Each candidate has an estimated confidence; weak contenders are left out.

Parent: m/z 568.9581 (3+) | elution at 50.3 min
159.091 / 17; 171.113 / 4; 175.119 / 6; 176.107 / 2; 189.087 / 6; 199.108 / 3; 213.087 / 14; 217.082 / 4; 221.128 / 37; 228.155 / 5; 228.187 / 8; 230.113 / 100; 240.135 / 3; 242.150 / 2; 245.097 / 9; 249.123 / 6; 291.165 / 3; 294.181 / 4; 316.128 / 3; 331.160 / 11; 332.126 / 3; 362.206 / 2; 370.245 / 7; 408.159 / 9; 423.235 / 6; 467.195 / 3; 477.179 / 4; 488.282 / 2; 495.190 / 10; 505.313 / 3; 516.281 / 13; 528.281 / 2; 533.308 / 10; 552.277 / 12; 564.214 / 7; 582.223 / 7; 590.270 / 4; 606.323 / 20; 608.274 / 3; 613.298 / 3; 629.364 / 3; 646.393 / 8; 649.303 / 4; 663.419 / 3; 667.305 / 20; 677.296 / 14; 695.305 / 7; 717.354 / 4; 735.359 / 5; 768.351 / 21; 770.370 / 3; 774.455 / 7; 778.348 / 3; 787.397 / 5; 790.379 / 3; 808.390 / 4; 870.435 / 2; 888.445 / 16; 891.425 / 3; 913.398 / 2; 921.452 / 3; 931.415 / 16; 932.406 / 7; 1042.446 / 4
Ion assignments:
  175.119 y1 +R
  423.235 y3 +TF
  552.277 y4 +E
  667.305 y5 +D
  768.351 y6 +T
  931.415 y7 +Y
  370.245 b3 +K[Carbamidomethyl]AL
  533.308 b4 +Y
  646.393 b5 +L
  774.455 b6 +Q
  913.398 y7-H2O
  1042.446 y8-NH3
  240.135 b2-NH3
  516.281 b4-NH3
  629.364 b5-NH3
  505.313 a4
Matches:
1. K[Carbamidomethyl]ALYLQYTDETFR 50%
2. [Carbamidomethyl]-KALYLQYTDETFR 25%
Precursor neutral mass: 1703.852 Da

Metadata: The sample was taken from Homo sapiens. Digestion enzyme: trypsin. Fragmentation | HCD.